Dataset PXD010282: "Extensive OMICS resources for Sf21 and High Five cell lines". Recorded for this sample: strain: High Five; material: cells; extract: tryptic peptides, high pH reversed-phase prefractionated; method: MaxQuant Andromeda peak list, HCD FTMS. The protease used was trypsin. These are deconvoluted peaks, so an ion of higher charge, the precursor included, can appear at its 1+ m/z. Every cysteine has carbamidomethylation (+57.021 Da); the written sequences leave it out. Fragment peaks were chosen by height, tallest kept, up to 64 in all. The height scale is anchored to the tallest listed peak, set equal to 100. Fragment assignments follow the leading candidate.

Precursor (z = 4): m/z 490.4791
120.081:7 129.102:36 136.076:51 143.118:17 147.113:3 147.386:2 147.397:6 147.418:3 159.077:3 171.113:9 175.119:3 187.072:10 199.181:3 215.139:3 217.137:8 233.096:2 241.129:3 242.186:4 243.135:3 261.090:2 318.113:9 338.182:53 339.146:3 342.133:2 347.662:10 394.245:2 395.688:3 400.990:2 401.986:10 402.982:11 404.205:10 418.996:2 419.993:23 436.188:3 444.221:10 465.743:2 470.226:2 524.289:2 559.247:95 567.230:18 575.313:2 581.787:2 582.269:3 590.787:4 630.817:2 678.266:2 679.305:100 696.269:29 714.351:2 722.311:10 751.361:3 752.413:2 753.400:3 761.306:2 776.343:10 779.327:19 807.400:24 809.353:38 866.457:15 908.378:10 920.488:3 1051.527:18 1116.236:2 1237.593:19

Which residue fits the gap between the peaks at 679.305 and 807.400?
With a residue mass of 128.095, lysine (K) matches the gap of 128.095.

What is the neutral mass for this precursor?
M = (m/z − 1.00728) × 4 = 1957.887 Da.

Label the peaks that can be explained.
175.119 = y1, 338.182 = y2, 679.305 = y5, 807.400 = y6, 404.205 = y6(2+), 920.488 = y7, 1051.527 = y8, 590.787 = y9(2+), 1237.593 = y10, 444.221 = b4, 559.247 = b5, 722.311 = b6, 779.327 = b7, 908.378 = b8, 436.188 = y3-NH3, 395.688 = y6-NH3(2+), 581.787 = y9-H2O(2+), 582.269 = y9-NH3(2+), 241.129 = b2-NH3, 159.077 = internal-AD-CO, 187.072 = internal-AD, 233.096 = internal-EM-CO, 242.186 = internal-IK, 261.090 = internal-EM, 318.113 = internal-GEM, 470.226 = internal-KPED, 136.076 = Y immonium

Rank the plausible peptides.
TRADDYGEMIKPEDYR
Conf.: very high

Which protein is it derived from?
Cleavage and polyadenylation specificity factor subunit 2 (LOC118275421, A0A9R0DDK4, Spodoptera frugiperda), residues 464 to 479 (not unique: other genes encoding it, 2).

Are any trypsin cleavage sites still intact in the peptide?
Missed cleavage count: 1; located after R2.